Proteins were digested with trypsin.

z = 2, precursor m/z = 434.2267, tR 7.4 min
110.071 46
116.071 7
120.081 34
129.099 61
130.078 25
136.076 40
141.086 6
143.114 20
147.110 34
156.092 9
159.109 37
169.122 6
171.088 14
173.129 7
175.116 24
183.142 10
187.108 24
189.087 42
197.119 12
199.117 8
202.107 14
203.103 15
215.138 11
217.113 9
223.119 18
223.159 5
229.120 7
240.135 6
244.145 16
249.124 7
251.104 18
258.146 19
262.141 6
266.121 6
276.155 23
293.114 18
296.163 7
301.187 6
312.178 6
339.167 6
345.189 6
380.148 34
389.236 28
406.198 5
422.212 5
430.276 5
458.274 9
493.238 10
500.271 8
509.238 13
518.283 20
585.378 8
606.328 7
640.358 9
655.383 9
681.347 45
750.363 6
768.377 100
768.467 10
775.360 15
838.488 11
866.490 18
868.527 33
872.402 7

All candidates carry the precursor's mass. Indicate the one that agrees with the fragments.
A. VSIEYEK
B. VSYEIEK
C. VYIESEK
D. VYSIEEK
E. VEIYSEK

Option B, VSYEIEK. The counts of b and y ions that match are 5 for A, 7 for B, 3 for C, 4 for D and 4 for E.

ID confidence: very strong, 99%
Peak annotations: 147.110 -> y1 +K; 276.155 -> y2 +E; 389.236 -> y3 +I; 518.283 -> y4 +E; 681.347 -> y5 +Y; 768.377 -> y6 +S; 187.108 -> b2 +VS; 258.146 -> y2-H2O; 500.271 -> y4-H2O; 750.363 -> y6-H2O; 380.148 -> int SYE; 406.198 -> int YEI; 136.076 -> immonium Y